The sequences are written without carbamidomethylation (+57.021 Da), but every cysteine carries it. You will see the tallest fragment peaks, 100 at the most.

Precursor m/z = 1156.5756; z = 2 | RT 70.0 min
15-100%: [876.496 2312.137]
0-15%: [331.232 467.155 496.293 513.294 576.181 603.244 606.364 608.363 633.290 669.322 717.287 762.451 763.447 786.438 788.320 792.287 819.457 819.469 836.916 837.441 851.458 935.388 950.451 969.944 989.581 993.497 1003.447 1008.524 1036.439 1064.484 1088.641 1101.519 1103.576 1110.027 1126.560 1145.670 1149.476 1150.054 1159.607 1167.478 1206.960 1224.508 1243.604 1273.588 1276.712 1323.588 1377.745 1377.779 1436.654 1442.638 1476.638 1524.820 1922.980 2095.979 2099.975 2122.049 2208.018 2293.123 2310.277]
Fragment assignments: 331.232 -> y3, 603.244 -> b5, 606.364 -> y5, 717.287 -> b7, 762.451 -> y7, 788.320 -> b8, 819.469 -> y8, 876.496 -> y9, 935.388 -> b9, 989.581 -> y10, 1036.439 -> b10, 1088.641 -> y11, 1145.670 -> y12, 1149.476 -> b11-H2O, 1167.478 -> b11, 1224.508 -> b12, 1276.712 -> y13, 1323.588 -> b13, 1377.745 -> y14, 1436.654 -> b14, 1524.820 -> y15, 2099.975 -> y21, 2312.137 -> parent
Likeliest peptide: IVDDCGGAFTMGVIGGGVFQAIK
Reliability: 99%
Mods: only the fixed ones
Formula: C102H162N26O31S2
Monoisotopic mass: 2311.1341 Da
Precursor error: +1.1 ppm
Explained intensity: 73%
Cleavages seen: 14 of 22
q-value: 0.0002
Protein's organism: Homo sapiens

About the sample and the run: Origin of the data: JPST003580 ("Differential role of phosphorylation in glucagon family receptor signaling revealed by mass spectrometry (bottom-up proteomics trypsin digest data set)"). Sampled organism(s): Homo sapiens. The study asks which C-terminal tail residues of glucagon-family class B1 GPCRs (GCGR, GIPR, GLP-1R) become phosphorylated after agonist stimulation. In this bottom-up dataset, HEK293-derived cells transiently expressing FLAG-tagged GCGR or GIPR were stimulated for 10 min with 1 µM native peptide agonist or DMSO vehicle. In a further GCGR experiment, cells were treated with a biotinylated agonist or antagonist and the receptor was enriched on streptavidin. Receptors were immunoprecipitated or enriched and digested with trypsin for phosphopeptide quantification. Recorded for this sample: strain: FreeStyle 293-F; material: cells; treatment: biotinylated GCGR agonist; dose: 1 µM; time: 10 min. Cleavage enzyme: trypsin.